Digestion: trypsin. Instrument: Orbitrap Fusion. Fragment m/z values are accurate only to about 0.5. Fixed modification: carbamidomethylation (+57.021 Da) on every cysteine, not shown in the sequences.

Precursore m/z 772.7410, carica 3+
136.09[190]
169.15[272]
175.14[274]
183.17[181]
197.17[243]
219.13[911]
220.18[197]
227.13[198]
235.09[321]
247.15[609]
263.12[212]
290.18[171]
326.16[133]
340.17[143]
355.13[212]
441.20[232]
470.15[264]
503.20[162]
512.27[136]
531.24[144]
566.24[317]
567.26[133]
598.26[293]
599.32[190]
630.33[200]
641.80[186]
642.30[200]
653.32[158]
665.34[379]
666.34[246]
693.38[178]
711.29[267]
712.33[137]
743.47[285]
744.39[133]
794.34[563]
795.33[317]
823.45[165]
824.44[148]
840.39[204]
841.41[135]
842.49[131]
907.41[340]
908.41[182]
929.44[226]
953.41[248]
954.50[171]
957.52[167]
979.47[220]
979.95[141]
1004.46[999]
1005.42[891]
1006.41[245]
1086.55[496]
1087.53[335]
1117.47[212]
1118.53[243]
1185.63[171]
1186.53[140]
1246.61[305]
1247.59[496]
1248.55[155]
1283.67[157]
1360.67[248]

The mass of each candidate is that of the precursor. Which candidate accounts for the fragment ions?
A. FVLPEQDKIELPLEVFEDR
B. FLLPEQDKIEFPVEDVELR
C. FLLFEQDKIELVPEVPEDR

A
Matched fragment ions of the b and y series: 14 for A, 3 for B and 5 for C.

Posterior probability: 99%
Explained peaks: 175.14 [y1]; 219.13 [a2]; 247.15 [b2]; 290.18 [y2]; 566.24 [y4]; 567.26 [y4 iso1]; 653.32 [y16³⁺]; 665.34 [y5]; 794.34 [y6]; 795.33 [y6 iso1]; 907.41 [y7]; 908.41 [y7 iso1]; 957.52 [b8]; 979.47 [y16²⁺]; 1004.46 [y8]; 1117.47 [y9]; 1246.61 [y10]